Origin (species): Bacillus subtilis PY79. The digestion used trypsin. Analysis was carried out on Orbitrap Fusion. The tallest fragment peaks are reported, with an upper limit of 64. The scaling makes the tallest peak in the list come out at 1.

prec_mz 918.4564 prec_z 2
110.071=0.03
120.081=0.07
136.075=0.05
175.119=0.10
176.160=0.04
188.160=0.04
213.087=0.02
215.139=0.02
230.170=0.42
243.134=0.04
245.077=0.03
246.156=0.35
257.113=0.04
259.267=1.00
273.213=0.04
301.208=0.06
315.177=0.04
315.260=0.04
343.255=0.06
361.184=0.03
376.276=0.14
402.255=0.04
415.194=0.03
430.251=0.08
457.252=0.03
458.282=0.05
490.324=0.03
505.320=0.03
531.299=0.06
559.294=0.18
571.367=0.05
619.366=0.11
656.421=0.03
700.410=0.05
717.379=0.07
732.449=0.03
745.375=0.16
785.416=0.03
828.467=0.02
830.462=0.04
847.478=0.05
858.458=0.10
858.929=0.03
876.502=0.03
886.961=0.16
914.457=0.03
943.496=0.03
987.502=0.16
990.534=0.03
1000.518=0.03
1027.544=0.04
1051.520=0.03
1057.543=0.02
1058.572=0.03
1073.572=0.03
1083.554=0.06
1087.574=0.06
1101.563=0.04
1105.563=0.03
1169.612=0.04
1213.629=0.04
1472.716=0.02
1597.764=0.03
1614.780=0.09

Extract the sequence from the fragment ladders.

With m/z 918.4564 and charge 2+, the precursor has a neutral mass of 1834.898 Da.

From the C-terminus, the y series, with water plus one proton (19.018) as its origin:
y1 175.119: +156.101 = R
y2 246.156: +71.037 = A
y3 361.184: +115.028 = D
Mass difference, last y ion to MH+: 1474.72 = a gap, not read here

b ions in order from the N-terminus, measured from a proton (1.007):
b1 301.208: +300.201 = A with the terminal +229.16
b2 430.251: +129.043 = E
b3 559.294: +129.043 = E
b4 745.375: +186.081 = W
b5 858.458: +113.083 = L/I
b6 987.502: +129.044 = E

The complement of y 361.184 lies 488.23 from b 987.502: a gap, not read here

Sequence with mass gaps: [TMT6plex]-AEEWLE[gap 488.23]DAR. Each L may be isoleucine.

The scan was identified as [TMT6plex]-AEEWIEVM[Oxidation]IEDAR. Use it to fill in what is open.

488.23 = VM[Oxidation]IE (calculated 488.230)
Total: 1834.897 Da calculated, 1834.898 Da from the precursor.

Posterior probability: 99%
Peak labels:
175.119: y1
246.156: y2
361.184: y3
301.208: b1
430.251: b2
559.294: b3
745.375: b4
858.458: b5
987.502: b6
785.416: y7-CH4SO
914.457: y8-CH4SO
1027.544: y9-CH4SO
1213.629: y10-CH4SO
1169.612: b8-CH4SO
273.213: a1
402.255: a2
531.299: a3
717.379: a4
830.462: a5
230.170: tag ion
Likely interfering peptide: [TMT6plex]-IDIEQDGTIFISSTDESGNQK[TMT6plex], 3+, precursor 919.14. Ions: y1 376.276, b2 458.282, b3 571.367, b4 700.410, b5 828.467, b6 943.496, b7 1000.518, b8 1101.563